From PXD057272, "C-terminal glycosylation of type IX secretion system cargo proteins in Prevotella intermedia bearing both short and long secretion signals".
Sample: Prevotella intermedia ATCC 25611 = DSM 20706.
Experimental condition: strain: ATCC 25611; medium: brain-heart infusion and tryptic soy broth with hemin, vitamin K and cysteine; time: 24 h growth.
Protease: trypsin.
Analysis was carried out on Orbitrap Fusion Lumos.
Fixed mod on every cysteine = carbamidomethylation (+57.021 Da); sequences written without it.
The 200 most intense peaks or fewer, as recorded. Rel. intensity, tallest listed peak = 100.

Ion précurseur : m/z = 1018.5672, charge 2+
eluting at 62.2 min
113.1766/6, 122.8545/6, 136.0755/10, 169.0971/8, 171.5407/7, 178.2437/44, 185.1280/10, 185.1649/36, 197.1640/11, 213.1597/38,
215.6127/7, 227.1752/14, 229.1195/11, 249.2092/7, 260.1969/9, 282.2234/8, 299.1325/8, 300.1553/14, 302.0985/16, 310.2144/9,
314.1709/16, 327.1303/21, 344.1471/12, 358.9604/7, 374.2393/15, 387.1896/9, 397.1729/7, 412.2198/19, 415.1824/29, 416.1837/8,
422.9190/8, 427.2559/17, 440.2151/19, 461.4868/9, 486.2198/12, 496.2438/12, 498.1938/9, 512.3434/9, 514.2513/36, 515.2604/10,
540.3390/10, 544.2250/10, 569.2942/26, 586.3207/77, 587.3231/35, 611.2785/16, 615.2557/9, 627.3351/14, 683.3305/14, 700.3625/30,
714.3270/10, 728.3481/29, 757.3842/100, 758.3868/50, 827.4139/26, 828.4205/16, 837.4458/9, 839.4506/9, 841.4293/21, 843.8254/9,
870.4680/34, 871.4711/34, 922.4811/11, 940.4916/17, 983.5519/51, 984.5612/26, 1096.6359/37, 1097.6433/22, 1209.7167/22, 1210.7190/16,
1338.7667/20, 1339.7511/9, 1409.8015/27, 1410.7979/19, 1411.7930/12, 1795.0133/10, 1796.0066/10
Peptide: VLADDIAELILIGNPDNIK (high)
Mods: none
Monoisotopic mass: 2035.1201 Da
Error: -0.1 ppm
Matched intensity: 73%
Bond coverage: 13 of 18
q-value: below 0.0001
Species: Prevotella intermedia
Precursor neutral mass: 2035.120 Da
Order not fixed by the main ion series: V1-L2, A3-D5, P15-D16, I18-K19
Fragment assignments:
| m/z | ion |
|---|---|
| 260.1969 | y2 +IK |
| 374.2393 | y3 +N |
| 586.3207 | y5 +PD |
| 700.3625 | y6 +N |
| 757.3842 | y7 +G |
| 870.4680 | y8 +I |
| 983.5519 | y9 +L |
| 1096.6359 | y10 +I |
| 1209.7167 | y11 +L |
| 1338.7667 | y12 +E |
| 1409.8015 | y13 +A |
| 213.1597 | b2 +VL |
| 514.2513 | b5 +ADD |
| 627.3351 | b6 +I |
| 827.4139 | b8 +AE |
| 940.4916 | b9 +L |
| 569.2942 | y5-NH3 |
| 683.3305 | y6-NH3 |
| 496.2438 | b5-H2O |
| 922.4811 | b9-H2O |
| 185.1649 | a2 |
| 185.1280 | internal LA |
| 227.1752 | internal LI |
| 229.1195 | internal DI |
| 300.1553 | internal LAD |
| 302.0985 | internal ADD |
| 314.1709 | internal IAE |
| 327.1303 | internal NPD |
| 344.1471 | internal DDI |
| 415.1824 | internal LADD |
| 427.2559 | internal IAEL |
| 440.2151 | internal PDNI |
| 416.1837 | internal LADD+i |
| 587.3231 | y5+i |
| 758.3868 | y7+i |
| 828.4205 | b8+i |
| 871.4711 | y8+i |
| 984.5612 | y9+i |
| 1097.6433 | y10+i |
| 1210.7190 | y11+i |
| 1410.7979 | y13+i |
| 1411.7930 | y13+2i |